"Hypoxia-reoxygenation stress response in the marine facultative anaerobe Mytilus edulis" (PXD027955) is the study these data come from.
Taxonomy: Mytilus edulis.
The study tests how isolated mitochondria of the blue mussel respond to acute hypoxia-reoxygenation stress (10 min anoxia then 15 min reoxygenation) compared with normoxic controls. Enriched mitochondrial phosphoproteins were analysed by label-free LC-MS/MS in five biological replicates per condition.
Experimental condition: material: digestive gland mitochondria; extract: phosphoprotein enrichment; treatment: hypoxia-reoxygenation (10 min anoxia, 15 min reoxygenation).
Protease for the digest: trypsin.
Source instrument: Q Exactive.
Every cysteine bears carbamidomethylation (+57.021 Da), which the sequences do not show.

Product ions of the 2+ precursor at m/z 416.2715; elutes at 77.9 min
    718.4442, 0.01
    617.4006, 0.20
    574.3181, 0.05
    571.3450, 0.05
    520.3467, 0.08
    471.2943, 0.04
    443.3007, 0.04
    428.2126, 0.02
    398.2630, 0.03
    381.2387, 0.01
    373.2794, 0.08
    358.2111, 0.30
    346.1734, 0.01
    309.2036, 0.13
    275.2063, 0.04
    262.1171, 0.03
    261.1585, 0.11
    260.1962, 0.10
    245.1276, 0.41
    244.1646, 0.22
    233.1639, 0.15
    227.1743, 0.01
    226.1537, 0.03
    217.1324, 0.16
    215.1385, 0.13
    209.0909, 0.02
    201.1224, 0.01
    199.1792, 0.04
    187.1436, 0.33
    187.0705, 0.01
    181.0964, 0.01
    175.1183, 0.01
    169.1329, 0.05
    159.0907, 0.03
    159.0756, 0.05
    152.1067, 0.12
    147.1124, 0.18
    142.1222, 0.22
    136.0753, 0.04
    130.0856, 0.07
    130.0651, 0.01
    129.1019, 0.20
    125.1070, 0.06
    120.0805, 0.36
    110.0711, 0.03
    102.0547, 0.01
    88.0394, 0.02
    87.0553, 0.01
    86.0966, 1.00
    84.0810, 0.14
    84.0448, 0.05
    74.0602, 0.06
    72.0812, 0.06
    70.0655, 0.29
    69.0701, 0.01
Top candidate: LTPFIIK
Estimated confidence: almost certain
Not ruled out: none in contention
Mods: none | Calculated monoisotopic mass: 830.5266 Da | Explained intensity: 77% | Backbone bonds with an ion: 6 of 6
Annotated peaks: imm P at 70.0655; imm T at 74.0602; imm K-NH3 at 84.0810; imm L/I at 86.0966; imm F at 120.0805; y1-H2O at 129.1019; y1-NH3 at 130.0856; y1 at 147.1124; a2 at 187.1436; internal II-CO at 199.1792; b2 at 215.1385; internal PF-CO at 217.1324; internal II at 227.1743; internal FI-CO at 233.1639; internal PF at 245.1276; y2 at 260.1962; internal FI at 261.1585; y5++ at 309.2036; internal TPF at 346.1734; internal PFI at 358.2111; y3 at 373.2794; internal PFII at 471.2943; y4 at 520.3467; y5 at 617.4006; y6 at 718.4442